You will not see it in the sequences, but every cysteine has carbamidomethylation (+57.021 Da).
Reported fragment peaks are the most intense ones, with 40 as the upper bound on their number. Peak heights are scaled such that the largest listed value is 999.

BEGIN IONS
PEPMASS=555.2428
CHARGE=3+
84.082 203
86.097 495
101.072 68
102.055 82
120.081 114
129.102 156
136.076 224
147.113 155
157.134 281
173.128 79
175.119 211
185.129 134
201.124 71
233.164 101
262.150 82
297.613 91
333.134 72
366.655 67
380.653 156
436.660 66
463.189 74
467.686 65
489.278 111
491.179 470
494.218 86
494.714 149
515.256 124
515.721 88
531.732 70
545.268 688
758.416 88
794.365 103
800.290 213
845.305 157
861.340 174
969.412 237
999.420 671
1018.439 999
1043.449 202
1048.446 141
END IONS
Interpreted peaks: 175.119 y(1) +R, 262.150 y(2) +S, 794.365 b(7), 333.134 y(6)-NH3++, 136.076 imm. Y
Possible peptides:
1. THHSAPYMGM(+15.99)AMASR | doubtful
2. THHSAPYMGMAM(+15.99)ASR | doubtful
3. THHSAPYM(+15.99)GMAMASR | doubtful

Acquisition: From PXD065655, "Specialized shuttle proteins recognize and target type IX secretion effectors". The origin of the sample is Flavobacterium johnsoniae. Sample conditions: strain: CJ1827 (streptomycin-resistant derivative of ATCC 17061); material: cell lysate; medium: Casitone Yeast Extract (CYE); extract: anti-GFP co-immunoprecipitation after DSSO cross-linking. Digestion protease: trypsin. For these measurements the instrument was Q Exactive Plus. Processing: isotope clusters collapsed and converted to charge 1; other peaks left as measured.